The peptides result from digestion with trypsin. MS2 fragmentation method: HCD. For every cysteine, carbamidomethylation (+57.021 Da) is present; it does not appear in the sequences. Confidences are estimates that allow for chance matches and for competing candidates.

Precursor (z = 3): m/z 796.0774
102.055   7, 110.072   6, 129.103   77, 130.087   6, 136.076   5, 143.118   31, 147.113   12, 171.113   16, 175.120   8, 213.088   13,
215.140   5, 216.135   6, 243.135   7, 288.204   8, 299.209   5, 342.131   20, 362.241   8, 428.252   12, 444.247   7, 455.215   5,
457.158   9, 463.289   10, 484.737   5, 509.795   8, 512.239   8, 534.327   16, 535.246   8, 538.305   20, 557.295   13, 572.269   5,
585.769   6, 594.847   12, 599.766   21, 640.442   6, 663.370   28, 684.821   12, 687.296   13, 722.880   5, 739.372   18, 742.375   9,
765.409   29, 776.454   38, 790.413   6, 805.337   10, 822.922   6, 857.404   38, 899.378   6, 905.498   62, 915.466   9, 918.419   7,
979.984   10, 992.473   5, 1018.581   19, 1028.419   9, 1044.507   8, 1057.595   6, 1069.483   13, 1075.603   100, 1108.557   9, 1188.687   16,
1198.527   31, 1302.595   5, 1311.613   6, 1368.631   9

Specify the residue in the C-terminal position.
Lysine, K.

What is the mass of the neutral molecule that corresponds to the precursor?
2385.210 Da [(m/z − 1.00728) × 3].

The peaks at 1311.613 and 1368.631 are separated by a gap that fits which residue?
With a residue mass of 57.021, glycine (G) matches the gap of 57.018.

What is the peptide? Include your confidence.
AVKEEGQDPDEIGIELEATSKK, probability 0.99

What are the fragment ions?
147.113: y1; 362.241: y3; 463.289: y4; 534.327: y5; 663.370: y6; 776.454: y7; 905.498: y8; 1018.581: y9; 509.795: y9++; 1075.603: y10; 538.305: y10++; 1188.687: y11; 594.847: y11++; 765.409: y14++; 822.922: y15++; 915.466: y17++; 979.984: y18++; 1044.507: y19++; 1108.557: y20++; 739.372: y20+++; 171.113: b2; 299.209: b3; 428.252: b4; 557.295: b5; 742.375: b7; 857.404: b8; 1069.483: b10; 535.246: b10++; 1198.527: b11; 599.766: b11++; 1311.613: b12; 1368.631: b13; 684.821: b13++; 129.103: y1-H2O; 130.087: y1-NH3; 444.247: y8-H2O++; 1057.595: y10-H2O; 143.118: a2; 213.088: int(DP); 215.140: int(EI-CO); 216.135: int(SK); 243.135: int(EI); 342.131: int(PDE); 455.215: int(PDEI); 457.158: int(DPDE); 512.239: int(PDEIG); 102.055: immonium E